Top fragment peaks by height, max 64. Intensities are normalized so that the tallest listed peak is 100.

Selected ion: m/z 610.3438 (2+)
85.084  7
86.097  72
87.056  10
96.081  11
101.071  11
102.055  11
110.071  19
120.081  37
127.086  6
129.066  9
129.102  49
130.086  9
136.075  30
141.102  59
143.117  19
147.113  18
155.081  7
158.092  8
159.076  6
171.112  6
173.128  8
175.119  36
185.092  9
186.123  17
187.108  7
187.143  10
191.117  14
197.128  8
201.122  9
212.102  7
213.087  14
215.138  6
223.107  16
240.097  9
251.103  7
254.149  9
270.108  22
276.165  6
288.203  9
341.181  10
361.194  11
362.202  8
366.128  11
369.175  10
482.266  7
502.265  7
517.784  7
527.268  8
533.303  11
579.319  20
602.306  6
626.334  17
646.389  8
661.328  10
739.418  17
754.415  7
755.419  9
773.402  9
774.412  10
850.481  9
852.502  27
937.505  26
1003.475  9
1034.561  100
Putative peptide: (cam)-KPSGFISITGR
ID confidence: fair
Not ruled out: K(cam)PSGFISITGR (speculative)
The fragments leave the site open.
Protein match: Long-chain acyl-CoA synthetase 4 (U5TS58); Protein's organism: Phaeodactylum tricornutum; Measured neutral mass: 1218.673 Da
Ion assignments under the best match:
86.097: imm(L/I)
120.081: imm(F)
158.092: y1-17
175.119: y1
186.123: b1
502.265: int PSGFI
517.784: y10(2+)
533.303: y5
646.389: y6
774.412: b7
850.481: y8
937.505: y9
1034.561: y10

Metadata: Derived from Phaeodactylum tricornutum. The study follows the in vivo localisation of fluorescently tagged iron starvation induced proteins in the diatom Phaeodactylum tricornutum under different iron sources and iron status. A global proteomic analysis compared iron-deficient cells with iron-deficient cells exposed to the siderophore-analogue gallium-desferrichrome (Ga(III)-DFCH) to identify cellular responses to siderophores. Digest: trypsin. Acquisition instrument: Q Exactive Plus.